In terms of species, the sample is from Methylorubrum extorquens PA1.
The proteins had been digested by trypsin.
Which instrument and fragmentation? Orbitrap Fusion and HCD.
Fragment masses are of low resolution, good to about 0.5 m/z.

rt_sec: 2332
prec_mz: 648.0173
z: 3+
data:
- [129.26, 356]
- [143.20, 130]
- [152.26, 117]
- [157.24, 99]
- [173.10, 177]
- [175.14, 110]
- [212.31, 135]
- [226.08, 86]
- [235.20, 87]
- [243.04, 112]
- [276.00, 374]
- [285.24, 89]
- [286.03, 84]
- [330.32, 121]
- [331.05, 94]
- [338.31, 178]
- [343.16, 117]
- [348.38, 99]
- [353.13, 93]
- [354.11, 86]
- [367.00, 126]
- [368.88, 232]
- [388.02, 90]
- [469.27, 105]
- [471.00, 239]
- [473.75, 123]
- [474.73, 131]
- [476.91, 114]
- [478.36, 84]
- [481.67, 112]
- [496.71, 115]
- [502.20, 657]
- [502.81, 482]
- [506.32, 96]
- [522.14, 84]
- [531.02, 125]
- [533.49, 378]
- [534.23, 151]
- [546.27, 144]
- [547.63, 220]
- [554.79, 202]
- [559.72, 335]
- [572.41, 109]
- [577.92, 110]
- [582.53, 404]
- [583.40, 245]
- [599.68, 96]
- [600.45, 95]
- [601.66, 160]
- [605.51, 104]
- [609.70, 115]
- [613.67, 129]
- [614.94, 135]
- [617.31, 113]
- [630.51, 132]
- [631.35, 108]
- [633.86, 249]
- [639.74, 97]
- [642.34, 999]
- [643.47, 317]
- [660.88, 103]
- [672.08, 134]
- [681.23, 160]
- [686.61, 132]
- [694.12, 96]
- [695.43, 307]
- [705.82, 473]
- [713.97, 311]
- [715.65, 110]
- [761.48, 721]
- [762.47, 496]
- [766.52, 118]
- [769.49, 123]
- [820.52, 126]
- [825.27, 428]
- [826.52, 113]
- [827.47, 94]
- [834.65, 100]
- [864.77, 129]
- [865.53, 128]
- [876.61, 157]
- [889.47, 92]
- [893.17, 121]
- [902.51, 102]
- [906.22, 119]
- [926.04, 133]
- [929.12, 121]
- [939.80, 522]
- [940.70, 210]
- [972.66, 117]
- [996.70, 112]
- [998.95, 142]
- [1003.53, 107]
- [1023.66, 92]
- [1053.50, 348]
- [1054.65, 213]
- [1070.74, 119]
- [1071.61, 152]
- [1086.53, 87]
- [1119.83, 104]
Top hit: RQIAILEDGGKIDQETR
How sure: confident
Mods: none | Elemental formula: C81H140N26O29 | Calculated mass: 1941.0280 Da | Precursor error: +1.1 ppm | Backbone bonds with an ion: 13 of 16 | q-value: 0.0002 | Species: Methylorubrum extorquens | Order not shown by the fragments: R1-Q2, I3-A4, I12-D13
Peak identities: 175.14 [y1+] | 276.00 [y2+] | 533.49 [y4+] | 761.48 [y6+] | 889.47 [y7+] | 473.75 [y8++] | 1003.53 [y9+] | 502.20 [y9++] | 559.72 [y10++] | 681.23 [y12++] | 285.24 [b2+] | 143.20 [b2++] | 469.27 [b4+] | 582.53 [b5+] | 695.43 [b6+] | 348.38 [b6++] | 939.80 [b8+] | 996.70 [b9+] | 1053.50 [b10+] | 705.82 [b13++] | 769.49 [b14++] | 157.24 [y1-H2O+] | 825.27 [b15-H2O++] | 129.26 [a1+] | 642.34 [precursor-H2O+++] | 940.70 [b8+ iso1] | 1054.65 [b10+ iso1]